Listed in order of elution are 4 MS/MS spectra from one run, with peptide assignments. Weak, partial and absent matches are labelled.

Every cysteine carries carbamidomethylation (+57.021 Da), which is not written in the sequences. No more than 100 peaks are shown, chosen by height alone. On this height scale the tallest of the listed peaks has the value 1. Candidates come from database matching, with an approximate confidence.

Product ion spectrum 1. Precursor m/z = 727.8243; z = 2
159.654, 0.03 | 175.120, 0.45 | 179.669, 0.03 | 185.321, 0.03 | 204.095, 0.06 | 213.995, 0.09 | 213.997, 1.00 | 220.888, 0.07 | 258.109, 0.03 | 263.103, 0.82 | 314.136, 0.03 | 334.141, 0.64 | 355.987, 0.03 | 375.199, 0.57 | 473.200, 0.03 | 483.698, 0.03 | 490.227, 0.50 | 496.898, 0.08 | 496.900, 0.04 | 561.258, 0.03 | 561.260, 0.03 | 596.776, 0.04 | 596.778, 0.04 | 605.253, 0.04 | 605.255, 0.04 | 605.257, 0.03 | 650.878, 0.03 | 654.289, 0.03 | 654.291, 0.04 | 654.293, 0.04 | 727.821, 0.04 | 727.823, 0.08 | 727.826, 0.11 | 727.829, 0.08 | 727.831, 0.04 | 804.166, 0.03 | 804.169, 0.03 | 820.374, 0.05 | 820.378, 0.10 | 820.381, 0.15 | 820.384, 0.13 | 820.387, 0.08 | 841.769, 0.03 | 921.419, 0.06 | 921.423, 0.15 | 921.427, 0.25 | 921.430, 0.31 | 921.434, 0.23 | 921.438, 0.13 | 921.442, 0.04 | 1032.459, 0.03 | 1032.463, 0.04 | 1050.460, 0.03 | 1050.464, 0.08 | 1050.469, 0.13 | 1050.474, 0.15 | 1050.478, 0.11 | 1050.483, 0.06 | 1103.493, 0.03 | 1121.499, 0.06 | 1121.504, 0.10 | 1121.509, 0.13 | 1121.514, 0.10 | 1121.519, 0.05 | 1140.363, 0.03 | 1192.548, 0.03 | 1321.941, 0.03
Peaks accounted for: 175.12 y1, 258.11 int(N[Deamidated]AA), 263.10 b2, 334.14 b3, 375.20 y3, 473.20 y4-NH3, 490.23 y4, 561.26 y10^2, 596.78 y11^2, 605.25 y5, 654.29 y12^2, 727.82 parent^2, 820.38 y7, 921.43 y8, 1032.46 y9-H2O, 1050.47 y9, 1103.49 y10-H2O, 1121.51 y10, 1192.55 y11
Peptide matches:
1) FN[Deamidated]AAETSKDDAER	99%

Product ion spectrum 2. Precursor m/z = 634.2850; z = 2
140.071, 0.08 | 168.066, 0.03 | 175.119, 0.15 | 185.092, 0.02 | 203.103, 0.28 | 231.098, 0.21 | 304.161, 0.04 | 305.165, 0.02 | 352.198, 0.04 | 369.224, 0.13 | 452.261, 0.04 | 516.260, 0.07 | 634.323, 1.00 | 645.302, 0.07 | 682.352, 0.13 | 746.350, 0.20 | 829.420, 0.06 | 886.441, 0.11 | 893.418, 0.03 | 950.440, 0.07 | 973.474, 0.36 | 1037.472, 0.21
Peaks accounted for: 175.12 y1, 203.10 a2, 231.10 b2, 352.20 y3-NH3, 369.22 y3, 452.26 y4-CH4SO, 516.26 y4, 645.30 y5, 682.35 y6-CH4SO, 746.35 y6, 829.42 y7-CH4SO, 886.44 y8-CH4SO, 893.42 y7, 950.44 y8, 973.47 y9-CH4SO, 1037.47 y9
Peptide matches:
1) TESGFTQ[Deamidated]M[Oxidation]PPR	99%

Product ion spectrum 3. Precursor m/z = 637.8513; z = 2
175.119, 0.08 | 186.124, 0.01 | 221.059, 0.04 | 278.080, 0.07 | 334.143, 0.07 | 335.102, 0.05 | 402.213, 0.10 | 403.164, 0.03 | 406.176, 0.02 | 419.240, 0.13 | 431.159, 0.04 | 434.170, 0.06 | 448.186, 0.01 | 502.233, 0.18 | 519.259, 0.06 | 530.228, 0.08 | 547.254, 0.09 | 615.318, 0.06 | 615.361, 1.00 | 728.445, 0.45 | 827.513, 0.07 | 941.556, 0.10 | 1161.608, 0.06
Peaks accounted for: 175.12 y1, 221.06 int(GM[Dioxidation]), 278.08 int(M[Dioxidation]N), 334.14 b3, 335.10 int(GM[Dioxidation]N), 402.21 y3-NH3, 419.24 y3, 431.16 b4-NH3, 434.17 int(GM[Dioxidation]NV), 448.19 b4, 519.26 a5, 530.23 b5-NH3, 547.25 b5, 615.36 y5, 728.45 y6, 827.51 y7, 941.56 y8, 1161.61 y10
Peptide matches:
1) LGM[Dioxidation]NVIPVPFR	90%

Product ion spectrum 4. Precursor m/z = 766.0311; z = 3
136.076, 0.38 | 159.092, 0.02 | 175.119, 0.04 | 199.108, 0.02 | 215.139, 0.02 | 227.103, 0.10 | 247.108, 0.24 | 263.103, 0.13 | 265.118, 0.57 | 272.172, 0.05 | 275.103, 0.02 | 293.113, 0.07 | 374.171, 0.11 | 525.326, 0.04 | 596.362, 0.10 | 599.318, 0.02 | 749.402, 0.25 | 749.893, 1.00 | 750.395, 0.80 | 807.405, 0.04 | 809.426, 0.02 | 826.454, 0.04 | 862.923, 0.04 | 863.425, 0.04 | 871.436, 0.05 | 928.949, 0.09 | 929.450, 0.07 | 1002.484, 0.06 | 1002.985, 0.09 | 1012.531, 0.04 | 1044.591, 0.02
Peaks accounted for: 136.08 Y immonium, 159.09 W immonium, 175.12 y1, 199.11 int(PE-CO), 227.10 int(PE), 263.10 int(FD), 265.12 a2, 272.17 y2, 275.10 b2-H2O, 293.11 b2, 374.17 int(PEF), 525.33 y4, 596.36 y5, 749.40 y12^2, 862.92 y14-NH3^2, 863.43 y14-NH3^2 13C, 871.44 y14^2, 928.95 y15^2, 929.45 y15^2 13C, 1002.48 y16^2, 1002.99 y16^2 13C
Peptide matches:
1) Q[Deamidated]YFDEDPEFLWTQAPRPR	60%
2) QYFDEDPEFLWTQ[Deamidated]APRPR	25%

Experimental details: Digestion of the proteins employed trypsin. The experiment used Q Exactive HF as its mass spectrometer.